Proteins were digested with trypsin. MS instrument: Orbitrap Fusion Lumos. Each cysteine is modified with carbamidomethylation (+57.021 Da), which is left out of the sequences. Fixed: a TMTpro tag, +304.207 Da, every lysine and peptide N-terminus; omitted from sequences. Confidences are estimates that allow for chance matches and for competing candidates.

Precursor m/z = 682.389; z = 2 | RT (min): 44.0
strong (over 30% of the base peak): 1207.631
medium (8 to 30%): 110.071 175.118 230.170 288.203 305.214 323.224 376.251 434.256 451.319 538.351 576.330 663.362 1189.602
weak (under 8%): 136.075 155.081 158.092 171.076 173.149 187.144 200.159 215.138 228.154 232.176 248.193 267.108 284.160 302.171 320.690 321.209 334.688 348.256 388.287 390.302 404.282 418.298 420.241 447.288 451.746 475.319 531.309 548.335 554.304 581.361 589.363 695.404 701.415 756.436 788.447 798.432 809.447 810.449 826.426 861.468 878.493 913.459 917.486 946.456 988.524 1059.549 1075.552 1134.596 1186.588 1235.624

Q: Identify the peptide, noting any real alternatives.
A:
* AAESYSK, very high

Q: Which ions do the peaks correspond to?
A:
- y1, 451.319
- y2, 538.351
- y3, 701.415
- y4, 788.447
- y5, 917.486
- y6, 988.524
- b1, 376.251
- b2, 447.288
- b3, 576.330
- b4, 663.362
- b5, 826.426
- b6, 913.459
- a1, 348.256
- a3, 548.335
- a5, 798.432
- imm. Y, 136.075
- whole tag, 305.214

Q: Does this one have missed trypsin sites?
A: Zero.